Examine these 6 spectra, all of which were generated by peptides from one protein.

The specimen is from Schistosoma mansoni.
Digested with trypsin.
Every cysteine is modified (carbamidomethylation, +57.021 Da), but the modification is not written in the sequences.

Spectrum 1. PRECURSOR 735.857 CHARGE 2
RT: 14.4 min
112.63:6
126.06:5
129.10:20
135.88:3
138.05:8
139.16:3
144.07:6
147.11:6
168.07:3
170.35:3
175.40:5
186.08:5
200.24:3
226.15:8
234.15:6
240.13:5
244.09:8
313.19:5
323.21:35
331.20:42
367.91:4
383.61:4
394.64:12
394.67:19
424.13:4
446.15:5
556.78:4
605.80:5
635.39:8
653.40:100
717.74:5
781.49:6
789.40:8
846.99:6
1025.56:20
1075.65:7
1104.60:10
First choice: DSNEDEKPPKPSK
ID confidence: 99%
Also possible: none in contention
Interpreted peaks: 129.10 (y1-H2O), 147.11 (y1), 226.15 (int. KP), 234.15 (y2), 244.09 (int. NE), 313.19 (y3-H2O), 323.21 (int. KPP), 331.20 (y3), 446.15 (b4), 635.39 (y6-H2O), 653.40 (y6), 781.49 (y7), 1025.56 (y9)

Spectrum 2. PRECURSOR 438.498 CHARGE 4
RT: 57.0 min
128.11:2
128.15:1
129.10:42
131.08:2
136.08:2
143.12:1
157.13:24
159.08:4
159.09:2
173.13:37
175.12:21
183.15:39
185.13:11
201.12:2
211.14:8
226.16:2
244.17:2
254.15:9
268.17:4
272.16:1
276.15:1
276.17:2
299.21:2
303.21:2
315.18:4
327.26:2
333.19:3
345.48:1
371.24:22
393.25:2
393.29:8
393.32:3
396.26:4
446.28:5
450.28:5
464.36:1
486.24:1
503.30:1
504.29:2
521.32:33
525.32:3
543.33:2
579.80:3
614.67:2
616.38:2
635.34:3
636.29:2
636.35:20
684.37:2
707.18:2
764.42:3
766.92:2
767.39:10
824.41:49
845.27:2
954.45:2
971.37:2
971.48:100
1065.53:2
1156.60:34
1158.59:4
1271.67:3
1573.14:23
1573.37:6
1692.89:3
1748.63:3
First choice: LASLPLGKFGMDAFKR
ID confidence: 99%
Also possible: none in contention
Interpreted peaks: 131.08 (int. AS-CO), 157.13 (a2), 159.08 (int. AS), 173.13 (int. SL-CO), 175.12 (y1), 183.15 (int. LP-CO), 185.13 (b2), 201.12 (int. SL), 211.14 (int. LP), 244.17 (a3), 254.15 (b3-H2O), 268.17 (int. PLG), 272.16 (b3), 276.17 (int. KF), 299.21 (int. LGK), 303.21 (y2), 333.19 (int. GKF), 396.26 (int. PLGK), 446.28 (int. LGKF), 450.28 (y3), 486.24 (y8^2), 504.29 (y4-NH3), 521.32 (y4), 543.33 (int. PLGKF), 635.34 (y11^2), 636.35 (y5), 767.39 (y6), 824.41 (y7), 954.45 (y8-NH3), 971.48 (y8), 1156.60 (y10)

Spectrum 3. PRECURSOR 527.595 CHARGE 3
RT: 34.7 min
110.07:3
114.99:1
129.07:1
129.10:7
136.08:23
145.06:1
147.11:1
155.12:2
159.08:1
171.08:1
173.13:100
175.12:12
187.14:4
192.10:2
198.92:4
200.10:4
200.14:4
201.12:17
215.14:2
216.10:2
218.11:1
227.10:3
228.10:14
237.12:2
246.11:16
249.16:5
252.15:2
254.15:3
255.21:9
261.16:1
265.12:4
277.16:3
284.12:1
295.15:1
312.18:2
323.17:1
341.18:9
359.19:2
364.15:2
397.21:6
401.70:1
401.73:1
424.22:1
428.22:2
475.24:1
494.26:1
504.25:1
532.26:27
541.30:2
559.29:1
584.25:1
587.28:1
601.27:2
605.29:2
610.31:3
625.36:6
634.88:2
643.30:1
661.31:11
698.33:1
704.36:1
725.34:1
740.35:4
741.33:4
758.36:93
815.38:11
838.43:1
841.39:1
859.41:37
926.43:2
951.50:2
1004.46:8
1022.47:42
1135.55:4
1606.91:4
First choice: TVSGTLYTPEGYHR
ID confidence: 99%
Also possible: none in contention
Interpreted peaks: 110.07 (immonium H), 136.08 (immonium Y), 145.06 (int. SG), 159.08 (int. GT), 173.13 (a2), 175.12 (y1), 187.14 (int. TL-CO), 201.12 (b2), 215.14 (int. TL), 227.10 (int. PE), 228.10 (int. SGT-H2O), 237.12 (int. YT-CO), 246.11 (int. SGT), 249.16 (int. LY-CO), 265.12 (int. YT), 277.16 (int. LY), 284.12 (int. PEG), 295.15 (y2-NH3), 312.18 (y2), 359.19 (int. SGTL), 428.22 (b5-H2O), 475.24 (y3), 532.26 (y4), 541.30 (b6-H2O), 584.25 (int. PEGYH), 643.30 (y5-H2O), 661.31 (y5), 704.36 (b7-H2O), 741.33 (y6-NH3), 758.36 (y6), 841.39 (y7-H2O), 859.41 (y7), 1004.46 (y8-H2O), 1022.47 (y8), 1135.55 (y9)

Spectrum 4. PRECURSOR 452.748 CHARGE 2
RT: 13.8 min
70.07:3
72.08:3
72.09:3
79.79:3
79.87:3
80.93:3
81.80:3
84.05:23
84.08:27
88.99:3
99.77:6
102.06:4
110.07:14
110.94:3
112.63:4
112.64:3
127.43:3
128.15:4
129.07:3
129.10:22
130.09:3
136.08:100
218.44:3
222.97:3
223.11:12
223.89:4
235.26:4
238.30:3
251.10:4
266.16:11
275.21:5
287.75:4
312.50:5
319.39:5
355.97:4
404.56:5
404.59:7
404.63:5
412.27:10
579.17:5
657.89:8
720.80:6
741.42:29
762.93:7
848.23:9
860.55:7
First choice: YSELHKK
ID confidence: 95%
Also possible: none in contention
Interpreted peaks: 84.05 (immonium E-H2O), 84.08 (immonium K-NH3), 102.06 (immonium E), 110.07 (immonium H), 129.10 (y1-H2O), 130.09 (y1-NH3), 136.08 (immonium Y), 223.11 (a2), 251.10 (b2), 266.16 (int. HK), 275.21 (y2), 412.27 (y3), 741.42 (y6)

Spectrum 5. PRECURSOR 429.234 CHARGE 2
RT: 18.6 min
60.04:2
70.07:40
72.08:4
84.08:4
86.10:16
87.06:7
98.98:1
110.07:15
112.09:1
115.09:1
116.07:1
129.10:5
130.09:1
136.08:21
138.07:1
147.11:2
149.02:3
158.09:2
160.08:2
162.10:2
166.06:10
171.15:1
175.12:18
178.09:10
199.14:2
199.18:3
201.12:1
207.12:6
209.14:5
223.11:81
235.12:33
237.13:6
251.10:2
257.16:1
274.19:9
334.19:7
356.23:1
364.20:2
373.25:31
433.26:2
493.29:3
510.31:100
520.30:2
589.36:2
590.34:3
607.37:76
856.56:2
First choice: SYPHVVR
ID confidence: 99%
Also possible: none in contention
Interpreted peaks: 60.04 (a1), 70.07 (immonium P), 72.08 (immonium V), 110.07 (immonium H), 112.09 (immonium R-NH3), 136.08 (immonium Y), 158.09 (y1-NH3), 171.15 (int. VV-CO), 175.12 (y1), 199.14 (int. VV), 207.12 (int. PH-CO), 209.14 (int. HV-CO), 223.11 (a2), 235.12 (int. PH), 237.13 (int. HV), 251.10 (b2), 257.16 (y2-NH3), 274.19 (y2), 334.19 (int. PHV), 356.23 (y3-NH3), 373.25 (y3), 433.26 (int. PHVV), 493.29 (y4-NH3), 510.31 (y4), 590.34 (y5-NH3), 607.37 (y5)

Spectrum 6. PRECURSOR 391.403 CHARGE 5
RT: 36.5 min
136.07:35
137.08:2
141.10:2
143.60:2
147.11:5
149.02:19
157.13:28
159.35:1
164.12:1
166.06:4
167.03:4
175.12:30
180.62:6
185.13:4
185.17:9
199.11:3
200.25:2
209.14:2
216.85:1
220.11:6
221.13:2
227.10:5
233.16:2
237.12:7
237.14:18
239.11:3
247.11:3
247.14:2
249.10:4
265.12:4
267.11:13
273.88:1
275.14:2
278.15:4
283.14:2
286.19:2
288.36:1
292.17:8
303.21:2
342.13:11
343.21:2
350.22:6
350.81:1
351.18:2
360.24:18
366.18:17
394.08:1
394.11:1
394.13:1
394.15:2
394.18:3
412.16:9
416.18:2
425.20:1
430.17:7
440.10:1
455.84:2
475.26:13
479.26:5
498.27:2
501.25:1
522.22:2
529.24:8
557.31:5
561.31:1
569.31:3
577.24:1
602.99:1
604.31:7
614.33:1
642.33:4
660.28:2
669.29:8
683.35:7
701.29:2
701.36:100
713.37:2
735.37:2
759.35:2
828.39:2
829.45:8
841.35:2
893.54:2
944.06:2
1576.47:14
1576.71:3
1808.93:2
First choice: ALVHEYFTYKPEDGKR
ID confidence: 99%
Also possible: none in contention
Interpreted peaks: 136.07 (immonium Y), 137.08 (immonium Y isotope), 143.60 (y2-NH3^2), 157.13 (a2), 175.12 (y1), 180.62 (y3^2), 185.13 (b2), 199.11 (int. PE-CO), 209.14 (int. VH-CO), 227.10 (int. PE), 237.12 (int. TY-CO), 237.14 (int. VH), 239.11 (int. HE-CO), 247.11 (int. TY-H2O), 249.10 (int. HE-H2O), 265.12 (int. TY), 267.11 (int. HE), 286.19 (y2-NH3), 292.17 (int. YK), 303.21 (y2), 342.13 (int. PED), 343.21 (y3-NH3), 350.22 (int. LVH), 351.18 (y6^2), 360.24 (y3), 366.18 (int. VHE), 412.16 (int. HEY-H2O), 430.17 (int. HEY), 475.26 (y4), 479.26 (int. LVHE), 529.24 (int. VHEY), 577.24 (int. HEYF), 604.31 (y5), 683.35 (y6-H2O), 701.36 (y6), 713.37 (b6), 829.45 (y7)

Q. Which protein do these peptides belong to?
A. Elongation factor 1-gamma, putative (G4LXB1).

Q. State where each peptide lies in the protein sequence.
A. TVSGTLYTPEGYHR (2-15), SYPHVVR (178-184), YSELHKK (216-222), DSNEDEKPPKPSK (250-262), LASLPLGKFGMDAFKR (265-280), ALVHEYFTYKPEDGKR (395-410).

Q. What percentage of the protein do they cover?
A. 18%, that is 73 of 417 residues.